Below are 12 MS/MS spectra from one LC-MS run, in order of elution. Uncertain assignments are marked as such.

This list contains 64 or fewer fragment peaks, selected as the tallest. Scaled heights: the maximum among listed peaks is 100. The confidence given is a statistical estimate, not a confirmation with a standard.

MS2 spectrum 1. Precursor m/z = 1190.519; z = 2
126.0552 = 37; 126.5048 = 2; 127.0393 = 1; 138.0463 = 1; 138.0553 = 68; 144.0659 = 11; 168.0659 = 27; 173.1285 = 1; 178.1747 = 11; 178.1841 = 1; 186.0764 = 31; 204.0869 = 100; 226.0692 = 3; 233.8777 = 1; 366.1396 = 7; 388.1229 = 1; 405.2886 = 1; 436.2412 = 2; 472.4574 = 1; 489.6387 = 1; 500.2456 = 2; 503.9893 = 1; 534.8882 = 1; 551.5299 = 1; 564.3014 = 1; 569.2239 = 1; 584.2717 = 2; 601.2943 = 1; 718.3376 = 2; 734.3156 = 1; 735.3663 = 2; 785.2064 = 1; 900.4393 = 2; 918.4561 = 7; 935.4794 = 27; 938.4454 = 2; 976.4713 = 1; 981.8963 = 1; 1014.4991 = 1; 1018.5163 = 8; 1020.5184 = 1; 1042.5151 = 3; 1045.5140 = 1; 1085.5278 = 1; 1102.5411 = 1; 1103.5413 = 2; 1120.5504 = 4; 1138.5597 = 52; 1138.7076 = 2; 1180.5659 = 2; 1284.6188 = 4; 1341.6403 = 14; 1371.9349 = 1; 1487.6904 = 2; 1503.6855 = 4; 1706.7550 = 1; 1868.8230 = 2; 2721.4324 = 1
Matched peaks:
138.0553,oxonium HexNAc fragment
144.0659,oxonium HexNAc fragment
168.0659,oxonium HexNAc-2H2O
173.1285,a2
186.0764,oxonium HexNAc-H2O
204.0869,oxonium HexNAc
366.1396,oxonium HexHexNAc
436.2412,y4
500.2456,b5
564.3014,y5
584.2717,b6-NH3
601.2943,b6
718.3376,y7-NH3
735.3663,y7
935.4794,Y0
1138.5597,Y1
1284.6188,Y1+Fuc
1341.6403,Y2
1487.6904,Y2+Fuc
1503.6855,Y3
Putative peptide: TVGNQTSTK plus an N-glycan near 1445 Da; its composition is open [fairly high]

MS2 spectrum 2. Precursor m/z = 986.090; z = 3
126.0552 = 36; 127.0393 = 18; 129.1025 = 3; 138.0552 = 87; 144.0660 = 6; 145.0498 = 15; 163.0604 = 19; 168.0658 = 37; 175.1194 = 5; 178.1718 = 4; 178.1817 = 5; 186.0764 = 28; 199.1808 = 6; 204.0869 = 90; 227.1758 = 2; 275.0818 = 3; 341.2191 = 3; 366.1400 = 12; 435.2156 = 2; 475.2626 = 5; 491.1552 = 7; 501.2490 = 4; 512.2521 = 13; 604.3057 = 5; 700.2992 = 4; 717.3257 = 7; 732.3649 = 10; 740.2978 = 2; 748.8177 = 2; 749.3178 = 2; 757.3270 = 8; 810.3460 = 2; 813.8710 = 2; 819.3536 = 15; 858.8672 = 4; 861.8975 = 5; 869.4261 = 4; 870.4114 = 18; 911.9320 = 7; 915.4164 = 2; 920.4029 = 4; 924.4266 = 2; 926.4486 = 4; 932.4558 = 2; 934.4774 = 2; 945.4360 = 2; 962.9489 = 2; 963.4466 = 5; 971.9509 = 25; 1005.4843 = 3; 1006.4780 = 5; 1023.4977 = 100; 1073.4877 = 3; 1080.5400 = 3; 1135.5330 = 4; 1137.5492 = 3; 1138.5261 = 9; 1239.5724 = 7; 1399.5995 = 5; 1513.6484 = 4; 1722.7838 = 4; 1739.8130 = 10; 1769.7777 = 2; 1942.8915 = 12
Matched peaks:
138.0552,oxonium HexNAc fragment
144.0660,oxonium HexNAc fragment
168.0658,oxonium HexNAc-2H2O
175.1194,y1
186.0764,oxonium HexNAc-H2O
199.1808,a2
204.0869,oxonium HexNAc
227.1758,b2
275.0818,NC(+57.02) internal
341.2191,b3
366.1400,oxonium HexHexNAc
435.2156,y7²⁺
475.2626,y4
491.1552,NC(+57.02)TD internal
501.2490,b4
512.2521,y9²⁺
604.3057,y5
700.2992,y12²⁺
717.3257,b6
732.3649,y6
748.8177,y13-NH3²⁺
749.3178,y13-NH3²⁺+i
757.3270,y13²⁺
813.8710,y14²⁺
869.4261,y7
870.4114,Y0²⁺
926.4486,y8
971.9509,Y1²⁺
1005.4843,y9-H2O
1006.4780,y9-NH3
1023.4977,y9
1073.4877,Y2²⁺
1138.5261,y10
1239.5724,y11
1399.5995,y12
1513.6484,y13
1739.8130,Y0
1942.8915,Y1
Putative peptide: IIN(+1216.42)C(+57.02)TDPGHQENSVR [fairly high]
Monoisotopic mass: 2955.2285 Da
Residues the ladder does not order: N12-V14

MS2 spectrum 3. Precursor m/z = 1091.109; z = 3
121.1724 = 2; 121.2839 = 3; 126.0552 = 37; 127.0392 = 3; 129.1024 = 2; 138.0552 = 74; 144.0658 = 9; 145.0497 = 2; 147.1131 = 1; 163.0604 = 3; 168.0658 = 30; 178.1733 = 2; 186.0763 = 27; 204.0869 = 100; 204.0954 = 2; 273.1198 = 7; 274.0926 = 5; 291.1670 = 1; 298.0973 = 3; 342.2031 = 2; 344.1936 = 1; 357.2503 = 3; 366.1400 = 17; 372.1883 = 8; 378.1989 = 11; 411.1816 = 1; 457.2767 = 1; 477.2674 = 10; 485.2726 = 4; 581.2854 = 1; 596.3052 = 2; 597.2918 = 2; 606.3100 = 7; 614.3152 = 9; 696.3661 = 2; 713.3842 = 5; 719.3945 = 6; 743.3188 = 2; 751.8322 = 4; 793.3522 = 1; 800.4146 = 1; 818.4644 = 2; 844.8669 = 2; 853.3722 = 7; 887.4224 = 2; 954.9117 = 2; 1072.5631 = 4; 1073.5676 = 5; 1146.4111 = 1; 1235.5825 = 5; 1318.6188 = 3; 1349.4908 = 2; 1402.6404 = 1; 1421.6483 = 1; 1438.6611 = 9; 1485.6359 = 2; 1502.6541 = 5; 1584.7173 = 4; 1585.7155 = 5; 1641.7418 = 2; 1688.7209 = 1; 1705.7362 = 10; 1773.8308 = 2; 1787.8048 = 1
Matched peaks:
129.1024,y1-H2O
138.0552,oxonium HexNAc fragment
144.0658,oxonium HexNAc fragment
147.1131,y1
168.0658,oxonium HexNAc-2H2O
186.0763,oxonium HexNAc-H2O
204.0869,oxonium HexNAc
298.0973,b2
357.2503,y3
366.1400,oxonium HexHexNAc
411.1816,b3
751.8322,Y0²⁺
853.3722,Y1²⁺
954.9117,Y2²⁺
1146.4111,b9
1502.6541,Y0
1705.7362,Y1
Putative peptide: C(+57.02)HLNNSEC(+57.02)MPIK with an N-glycan of about 1769 Da, composition not settled [fairly high]

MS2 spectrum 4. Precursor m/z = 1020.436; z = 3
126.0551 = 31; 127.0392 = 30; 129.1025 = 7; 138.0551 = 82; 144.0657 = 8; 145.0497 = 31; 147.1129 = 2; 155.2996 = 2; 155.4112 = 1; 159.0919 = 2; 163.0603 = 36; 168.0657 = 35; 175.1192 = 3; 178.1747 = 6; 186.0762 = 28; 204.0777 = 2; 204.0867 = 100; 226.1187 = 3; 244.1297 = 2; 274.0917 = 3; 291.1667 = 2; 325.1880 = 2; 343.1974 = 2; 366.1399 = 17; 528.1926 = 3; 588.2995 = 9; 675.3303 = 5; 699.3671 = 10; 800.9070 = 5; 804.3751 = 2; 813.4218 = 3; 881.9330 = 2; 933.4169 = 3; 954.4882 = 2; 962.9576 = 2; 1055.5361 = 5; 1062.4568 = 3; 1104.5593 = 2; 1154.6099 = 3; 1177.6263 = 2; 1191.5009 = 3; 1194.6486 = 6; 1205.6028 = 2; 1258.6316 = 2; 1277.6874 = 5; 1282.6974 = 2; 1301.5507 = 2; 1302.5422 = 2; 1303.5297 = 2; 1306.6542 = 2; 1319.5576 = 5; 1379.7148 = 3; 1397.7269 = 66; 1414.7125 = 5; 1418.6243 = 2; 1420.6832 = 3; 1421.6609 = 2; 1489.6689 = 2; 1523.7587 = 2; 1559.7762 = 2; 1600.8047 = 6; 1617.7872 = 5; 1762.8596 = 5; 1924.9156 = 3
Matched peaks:
138.0551,oxonium HexNAc fragment
144.0657,oxonium HexNAc fragment
168.0657,oxonium HexNAc-2H2O
175.1192,y1
186.0762,oxonium HexNAc-H2O
204.0867,oxonium HexNAc
226.1187,b2-H2O
244.1297,b2
325.1880,b3-H2O
343.1974,b3
366.1399,oxonium HexHexNAc
528.1926,oxonium Hex2HexNAc
588.2995,Y3³⁺
699.3671,Y1²⁺
800.9070,Y2²⁺
881.9330,Y3²⁺
962.9576,Y4²⁺
1194.6486,Y0
1397.7269,Y1
1600.8047,Y2
1762.8596,Y3
1924.9156,Y4
Putative peptide: DKVTFIN(+1864.63)TTR [fairly high]
Monoisotopic mass: 3058.2746 Da
Residues the ladder does not order: D1-K2, T4-T9

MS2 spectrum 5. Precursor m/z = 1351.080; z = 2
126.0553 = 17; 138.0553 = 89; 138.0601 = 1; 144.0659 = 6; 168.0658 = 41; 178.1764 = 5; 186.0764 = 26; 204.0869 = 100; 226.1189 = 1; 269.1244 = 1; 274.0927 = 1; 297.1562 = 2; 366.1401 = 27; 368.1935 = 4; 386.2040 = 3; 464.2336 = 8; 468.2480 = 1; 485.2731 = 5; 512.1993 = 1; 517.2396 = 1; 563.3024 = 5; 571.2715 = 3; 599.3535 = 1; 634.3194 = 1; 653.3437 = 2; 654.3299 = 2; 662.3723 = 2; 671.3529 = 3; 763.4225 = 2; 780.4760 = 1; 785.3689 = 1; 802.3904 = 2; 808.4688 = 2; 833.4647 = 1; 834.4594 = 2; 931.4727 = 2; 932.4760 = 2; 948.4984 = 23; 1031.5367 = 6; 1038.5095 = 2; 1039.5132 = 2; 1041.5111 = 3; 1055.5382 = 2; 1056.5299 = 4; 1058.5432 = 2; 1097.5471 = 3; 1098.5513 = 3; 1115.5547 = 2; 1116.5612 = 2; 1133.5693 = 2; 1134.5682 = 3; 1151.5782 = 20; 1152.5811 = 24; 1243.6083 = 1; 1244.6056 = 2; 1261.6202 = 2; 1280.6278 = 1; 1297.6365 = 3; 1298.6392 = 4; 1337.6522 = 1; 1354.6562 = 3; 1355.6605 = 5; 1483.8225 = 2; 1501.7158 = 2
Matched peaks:
138.0553,oxonium HexNAc fragment
144.0659,oxonium HexNAc fragment
168.0658,oxonium HexNAc-2H2O
186.0764,oxonium HexNAc-H2O
204.0869,oxonium HexNAc
269.1244,b3-H2O
366.1401,oxonium HexHexNAc
368.1935,b4-H2O
386.2040,b4
464.2336,y3
468.2480,b5-NH3
485.2731,b5
512.1993,oxonium HexHexNAcFuc
563.3024,y4
653.3437,b6-H2O
654.3299,b6-NH3
662.3723,y5
671.3529,b6
763.4225,y6
785.3689,b7-NH3
802.3904,b7
834.4594,y7
948.4984,Y0
1151.5782,Y1
1152.5811,Y1+i
1297.6365,Y1+Fuc
1298.6392,Y1+Fuc+i
1354.6562,Y2
Putative peptide: NATVVWMK plus an N-glycan near 1753 Da; its composition is open [fairly high]

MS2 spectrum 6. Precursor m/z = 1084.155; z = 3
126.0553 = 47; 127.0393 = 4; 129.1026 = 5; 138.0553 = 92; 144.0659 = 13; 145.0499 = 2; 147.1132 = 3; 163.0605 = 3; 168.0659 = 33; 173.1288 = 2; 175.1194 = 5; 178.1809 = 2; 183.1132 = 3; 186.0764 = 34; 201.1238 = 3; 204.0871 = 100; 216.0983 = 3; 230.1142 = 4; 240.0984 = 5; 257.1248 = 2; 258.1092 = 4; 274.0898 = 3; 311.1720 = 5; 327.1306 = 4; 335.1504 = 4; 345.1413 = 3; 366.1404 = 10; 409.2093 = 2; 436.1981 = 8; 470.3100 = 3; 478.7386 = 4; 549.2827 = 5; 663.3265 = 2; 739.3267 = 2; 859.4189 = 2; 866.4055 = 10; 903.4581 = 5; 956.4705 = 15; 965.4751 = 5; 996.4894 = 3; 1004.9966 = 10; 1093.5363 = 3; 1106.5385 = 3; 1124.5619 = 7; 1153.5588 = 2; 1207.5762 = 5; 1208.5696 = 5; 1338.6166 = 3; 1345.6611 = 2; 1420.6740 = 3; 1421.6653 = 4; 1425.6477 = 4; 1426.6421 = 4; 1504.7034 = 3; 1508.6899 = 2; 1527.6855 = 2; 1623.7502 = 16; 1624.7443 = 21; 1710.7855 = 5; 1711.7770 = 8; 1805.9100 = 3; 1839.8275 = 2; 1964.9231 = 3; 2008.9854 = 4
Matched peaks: none made
Putative peptide: no peptide assigned

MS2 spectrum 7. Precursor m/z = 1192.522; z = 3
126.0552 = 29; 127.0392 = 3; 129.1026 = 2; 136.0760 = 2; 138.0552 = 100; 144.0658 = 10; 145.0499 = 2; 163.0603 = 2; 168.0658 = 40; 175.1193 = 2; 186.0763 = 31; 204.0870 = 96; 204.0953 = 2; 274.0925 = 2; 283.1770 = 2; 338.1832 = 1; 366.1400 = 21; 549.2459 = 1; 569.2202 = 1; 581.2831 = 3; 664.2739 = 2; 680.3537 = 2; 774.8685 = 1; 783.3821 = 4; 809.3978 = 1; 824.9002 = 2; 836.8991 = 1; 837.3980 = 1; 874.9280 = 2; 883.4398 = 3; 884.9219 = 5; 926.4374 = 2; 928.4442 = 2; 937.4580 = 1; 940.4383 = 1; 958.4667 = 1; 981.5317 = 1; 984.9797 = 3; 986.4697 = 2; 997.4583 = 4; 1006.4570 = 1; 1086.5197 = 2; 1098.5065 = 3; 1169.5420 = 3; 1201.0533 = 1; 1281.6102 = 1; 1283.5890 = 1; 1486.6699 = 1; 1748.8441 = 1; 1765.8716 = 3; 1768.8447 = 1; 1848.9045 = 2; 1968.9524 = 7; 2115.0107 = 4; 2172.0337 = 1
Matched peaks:
136.0760,Imm-Y
138.0552,oxonium HexNAc fragment
144.0658,oxonium HexNAc fragment
168.0658,oxonium HexNAc-2H2O
175.1193,y1
186.0763,oxonium HexNAc-H2O
204.0870,oxonium HexNAc
283.1770,PGK internal
338.1832,y2
366.1400,oxonium HexHexNAc
581.2831,y4
680.3537,y5
774.8685,y14-NH3²⁺
783.3821,y14²⁺
809.3978,y6
883.4398,Y0²⁺
940.4383,y7
984.9797,Y1²⁺
997.4583,y8
1086.5197,b11
1098.5065,y9
1169.5420,y10
1283.5890,y11
1765.8716,Y0
1968.9524,Y1
2115.0107,Y1+Fuc
2172.0337,Y2
Putative peptide: ISPGKN(+1809.67)ATGMEVGWYR [fairly high]
Monoisotopic mass: 3574.5278 Da
Residues the ladder does not order: I1-S2, P3-K5, G13-W14

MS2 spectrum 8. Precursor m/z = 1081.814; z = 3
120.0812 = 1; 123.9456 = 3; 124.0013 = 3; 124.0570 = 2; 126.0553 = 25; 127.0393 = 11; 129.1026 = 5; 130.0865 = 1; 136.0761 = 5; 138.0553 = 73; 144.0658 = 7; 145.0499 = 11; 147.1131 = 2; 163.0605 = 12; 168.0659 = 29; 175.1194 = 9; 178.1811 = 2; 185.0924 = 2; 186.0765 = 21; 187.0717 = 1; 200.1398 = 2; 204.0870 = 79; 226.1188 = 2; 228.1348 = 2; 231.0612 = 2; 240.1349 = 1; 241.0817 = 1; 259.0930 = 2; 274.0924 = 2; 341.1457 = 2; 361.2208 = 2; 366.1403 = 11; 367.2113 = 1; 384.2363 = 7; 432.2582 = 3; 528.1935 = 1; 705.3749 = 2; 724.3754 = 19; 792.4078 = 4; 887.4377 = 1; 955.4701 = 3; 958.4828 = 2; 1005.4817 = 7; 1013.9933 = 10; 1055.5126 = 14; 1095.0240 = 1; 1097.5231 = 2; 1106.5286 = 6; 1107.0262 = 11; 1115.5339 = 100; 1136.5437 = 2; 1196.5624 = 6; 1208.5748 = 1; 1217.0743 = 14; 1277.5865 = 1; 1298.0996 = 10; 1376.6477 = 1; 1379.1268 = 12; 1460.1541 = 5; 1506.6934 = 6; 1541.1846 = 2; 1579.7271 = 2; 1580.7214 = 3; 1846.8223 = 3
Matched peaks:
136.0761,Imm-Y
138.0553,oxonium HexNAc fragment
144.0658,oxonium HexNAc fragment
168.0659,oxonium HexNAc-2H2O
175.1194,y1
186.0765,oxonium HexNAc-H2O
200.1398,a2
204.0870,oxonium HexNAc
226.1188,PQ internal
228.1348,b2
341.1457,PQD internal
361.2208,y3
366.1403,oxonium HexHexNAc
367.2113,b3-NH3
384.2363,b3
432.2582,y4
528.1935,oxonium Hex2HexNAc
705.3749,y6
724.3754,b6
792.4078,y7
887.4377,b7
955.4701,y8
958.4828,b8
1013.9933,Y0²⁺
1115.5339,Y1²⁺
1217.0743,Y2²⁺
1298.0996,Y3²⁺
1379.1268,Y4²⁺
1460.1541,Y5²⁺
Putative peptide: NLRPQDYANYSC(+57.02)IASVR with an N-glycan of about 1216 Da, composition not settled [fairly high]

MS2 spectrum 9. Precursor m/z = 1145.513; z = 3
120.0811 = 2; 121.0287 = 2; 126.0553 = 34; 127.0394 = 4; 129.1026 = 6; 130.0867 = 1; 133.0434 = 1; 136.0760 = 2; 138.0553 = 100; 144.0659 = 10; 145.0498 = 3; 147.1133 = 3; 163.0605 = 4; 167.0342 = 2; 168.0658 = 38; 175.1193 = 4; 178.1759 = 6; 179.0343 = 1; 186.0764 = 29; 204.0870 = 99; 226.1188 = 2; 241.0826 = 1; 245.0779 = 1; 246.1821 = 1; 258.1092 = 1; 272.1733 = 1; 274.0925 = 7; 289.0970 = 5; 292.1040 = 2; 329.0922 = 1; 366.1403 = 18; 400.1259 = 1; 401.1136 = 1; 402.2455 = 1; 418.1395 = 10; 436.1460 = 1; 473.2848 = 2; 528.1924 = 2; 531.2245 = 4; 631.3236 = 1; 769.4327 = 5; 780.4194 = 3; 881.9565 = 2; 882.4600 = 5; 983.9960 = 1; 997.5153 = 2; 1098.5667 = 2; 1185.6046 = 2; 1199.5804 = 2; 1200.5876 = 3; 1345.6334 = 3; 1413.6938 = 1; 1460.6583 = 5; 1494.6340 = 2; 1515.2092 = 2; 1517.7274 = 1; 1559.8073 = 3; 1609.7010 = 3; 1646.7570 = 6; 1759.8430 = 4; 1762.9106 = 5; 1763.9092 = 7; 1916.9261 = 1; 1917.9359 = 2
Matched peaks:
120.0811,Imm-F
129.1026,y1-H2O
130.0867,y1-NH3
138.0553,oxonium HexNAc fragment
144.0659,oxonium HexNAc fragment
147.1133,y1
168.0658,oxonium HexNAc-2H2O
186.0764,oxonium HexNAc-H2O
204.0870,oxonium HexNAc
246.1821,y2
366.1403,oxonium HexHexNAc
528.1924,oxonium Hex2HexNAc
780.4194,Y0²⁺
881.9565,Y1²⁺
1185.6046,b11
1413.6938,b13
1559.8073,Y0
1762.9106,Y1
1763.9092,Y1+i
Putative peptide: LGHTNASIMLFEVK plus an N-glycan near 1874 Da; its composition is open, taking the precursor as the M+1 isotope peak [fairly high]

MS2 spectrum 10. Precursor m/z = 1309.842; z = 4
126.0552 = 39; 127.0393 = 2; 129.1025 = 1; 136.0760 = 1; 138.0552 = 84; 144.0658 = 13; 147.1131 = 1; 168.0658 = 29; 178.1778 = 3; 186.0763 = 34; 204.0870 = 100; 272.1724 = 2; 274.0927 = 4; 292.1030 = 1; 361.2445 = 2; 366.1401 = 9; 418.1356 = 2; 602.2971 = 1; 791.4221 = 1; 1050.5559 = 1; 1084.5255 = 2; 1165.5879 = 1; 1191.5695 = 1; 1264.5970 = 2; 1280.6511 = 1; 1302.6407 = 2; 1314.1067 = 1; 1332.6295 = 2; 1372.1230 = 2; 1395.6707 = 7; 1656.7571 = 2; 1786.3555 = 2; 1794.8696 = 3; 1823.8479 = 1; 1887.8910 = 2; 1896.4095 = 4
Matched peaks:
129.1025,y1-H2O
136.0760,Imm-Y
138.0552,oxonium HexNAc fragment
144.0658,oxonium HexNAc fragment
147.1131,y1
168.0658,oxonium HexNAc-2H2O
186.0763,oxonium HexNAc-H2O
204.0870,oxonium HexNAc
361.2445,y3
366.1401,oxonium HexHexNAc
602.2971,b5
1084.5255,b8
1264.5970,Y1³⁺
1280.6511,b10
1314.1067,b21²⁺
1395.6707,b11
1656.7571,b27-NH3²⁺
1794.8696,Y0²⁺
1887.8910,b15
1896.4095,Y1²⁺
Putative peptide: YPNQVYYRPVDQYSNQNNFVHDC(+57.02)VNITIK, glycosylated (about 1648 Da of glycan, composition uncertain) [fairly high]

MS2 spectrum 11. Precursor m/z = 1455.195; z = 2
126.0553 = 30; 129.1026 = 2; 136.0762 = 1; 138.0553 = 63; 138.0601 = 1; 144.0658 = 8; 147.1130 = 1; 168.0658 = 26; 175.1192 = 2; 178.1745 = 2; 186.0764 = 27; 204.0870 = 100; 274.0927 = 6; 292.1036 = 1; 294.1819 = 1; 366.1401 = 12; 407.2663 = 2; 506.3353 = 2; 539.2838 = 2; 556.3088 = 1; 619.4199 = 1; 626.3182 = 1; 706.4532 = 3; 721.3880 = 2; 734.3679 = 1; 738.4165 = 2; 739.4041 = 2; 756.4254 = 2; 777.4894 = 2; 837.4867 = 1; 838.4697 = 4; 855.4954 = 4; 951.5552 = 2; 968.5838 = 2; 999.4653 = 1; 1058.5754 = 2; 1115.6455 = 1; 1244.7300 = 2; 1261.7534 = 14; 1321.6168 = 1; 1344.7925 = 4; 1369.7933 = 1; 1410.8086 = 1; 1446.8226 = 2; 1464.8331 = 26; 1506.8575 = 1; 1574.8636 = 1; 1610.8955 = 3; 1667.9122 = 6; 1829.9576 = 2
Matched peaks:
129.1026,y1-H2O
138.0553,oxonium HexNAc fragment
144.0658,oxonium HexNAc fragment
147.1130,y1
168.0658,oxonium HexNAc-2H2O
186.0764,oxonium HexNAc-H2O
204.0870,oxonium HexNAc
294.1819,y2
366.1401,oxonium HexHexNAc
407.2663,y3
506.3353,y4
539.2838,b6-NH3
556.3088,b6
619.4199,y5
626.3182,b7-NH3
706.4532,y6
738.4165,b8-H2O
739.4041,b8-NH3
756.4254,b8
777.4894,y7
837.4867,b9-H2O
838.4697,b9-NH3
855.4954,b9
951.5552,b10-NH3
968.5838,b10
1115.6455,b11
1261.7534,Y0
1464.8331,Y1
1610.8955,Y1+Fuc
1667.9122,Y2
1829.9576,Y3
Putative peptide: LGVTNASLVLFK carrying about 1648 Da of N-glycan of unsettled composition [fairly high]

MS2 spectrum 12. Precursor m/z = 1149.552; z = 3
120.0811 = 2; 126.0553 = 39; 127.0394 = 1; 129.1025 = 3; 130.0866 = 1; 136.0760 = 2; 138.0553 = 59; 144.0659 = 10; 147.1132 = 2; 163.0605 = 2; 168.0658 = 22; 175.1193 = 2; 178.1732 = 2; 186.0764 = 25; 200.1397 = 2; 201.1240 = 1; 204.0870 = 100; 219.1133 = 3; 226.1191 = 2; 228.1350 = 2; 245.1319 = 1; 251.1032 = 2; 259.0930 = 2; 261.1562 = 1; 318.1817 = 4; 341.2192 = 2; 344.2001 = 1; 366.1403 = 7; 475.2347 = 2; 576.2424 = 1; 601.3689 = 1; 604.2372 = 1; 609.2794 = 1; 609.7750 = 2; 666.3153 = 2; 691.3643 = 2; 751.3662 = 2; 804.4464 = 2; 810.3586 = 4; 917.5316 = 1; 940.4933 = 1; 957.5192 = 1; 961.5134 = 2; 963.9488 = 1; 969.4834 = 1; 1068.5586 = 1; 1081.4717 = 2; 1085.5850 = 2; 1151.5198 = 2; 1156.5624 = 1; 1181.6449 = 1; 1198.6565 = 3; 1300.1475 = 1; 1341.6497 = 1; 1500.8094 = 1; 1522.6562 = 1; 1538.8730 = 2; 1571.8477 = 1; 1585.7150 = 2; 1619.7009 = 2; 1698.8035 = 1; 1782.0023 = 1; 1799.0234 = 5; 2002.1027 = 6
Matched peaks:
120.0811,Imm-F
129.1025,y1-H2O
130.0866,y1-NH3
138.0553,oxonium HexNAc fragment
144.0659,oxonium HexNAc fragment
147.1132,y1
168.0658,oxonium HexNAc-2H2O
186.0764,oxonium HexNAc-H2O
200.1397,NL-CO internal
204.0870,oxonium HexNAc
219.1133,b2
228.1350,NL internal
261.1562,y2
318.1817,b3
341.2192,ILN internal
366.1403,oxonium HexHexNAc
601.3689,y5
940.4933,b9-NH3
957.5192,b9
1068.5586,b10-NH3
1085.5850,b10
1181.6449,b11-NH3
1198.6565,b11
1538.8730,b14
1799.0234,Y0
2002.1027,Y1
Putative peptide: FAVLANNNLQILNINK plus an N-glycan near 1648 Da; its composition is open [fairly high]

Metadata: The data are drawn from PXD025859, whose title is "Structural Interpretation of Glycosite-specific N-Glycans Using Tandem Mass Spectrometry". Sample conditions: organism: Mus musculus; material: brain; treatment: untreated; extract: MAX glycopeptide enrichment. Proteins were cut into peptides with trypsin. MS/MS on Orbitrap Fusion Lumos, fragmentation by HCD.